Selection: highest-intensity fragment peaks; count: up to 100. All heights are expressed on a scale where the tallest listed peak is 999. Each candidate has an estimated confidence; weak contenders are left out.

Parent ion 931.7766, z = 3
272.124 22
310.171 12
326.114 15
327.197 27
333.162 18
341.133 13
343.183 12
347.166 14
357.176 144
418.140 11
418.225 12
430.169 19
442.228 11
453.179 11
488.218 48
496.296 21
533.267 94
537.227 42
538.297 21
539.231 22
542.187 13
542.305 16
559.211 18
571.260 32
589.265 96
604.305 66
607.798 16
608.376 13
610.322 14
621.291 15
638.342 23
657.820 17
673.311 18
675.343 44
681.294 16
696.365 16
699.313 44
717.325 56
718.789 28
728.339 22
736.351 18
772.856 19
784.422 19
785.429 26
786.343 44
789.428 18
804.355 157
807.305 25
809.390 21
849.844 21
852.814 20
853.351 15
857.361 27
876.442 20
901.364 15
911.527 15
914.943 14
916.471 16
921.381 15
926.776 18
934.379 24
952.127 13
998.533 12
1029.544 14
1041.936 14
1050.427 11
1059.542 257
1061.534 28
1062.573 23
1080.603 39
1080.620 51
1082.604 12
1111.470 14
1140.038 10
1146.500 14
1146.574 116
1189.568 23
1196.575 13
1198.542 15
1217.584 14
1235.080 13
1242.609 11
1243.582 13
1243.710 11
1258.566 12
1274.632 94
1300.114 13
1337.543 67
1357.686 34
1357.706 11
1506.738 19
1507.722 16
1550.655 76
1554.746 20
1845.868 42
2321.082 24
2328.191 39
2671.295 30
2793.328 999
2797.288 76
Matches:
* C(+119.00)PFPSRPDNGFVNYPAKPTLYYK [35%]
Precursor neutral mass: 2792.308 Da
Ions assigned: 310.171 = y2, 784.422 = y6, 1080.603 = y9, 1357.706 = y11, 1337.543 = b11, 1550.655 = b13, 857.361 = b14++, 2321.082 = b20, 2793.328 = p

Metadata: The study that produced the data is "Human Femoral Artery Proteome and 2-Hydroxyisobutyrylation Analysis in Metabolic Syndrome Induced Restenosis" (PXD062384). The sample under study is from Homo sapiens. Digested with trypsin. Instrument: timsTOF Pro. Processing: isotope clusters collapsed and converted to charge 1; other peaks left as measured.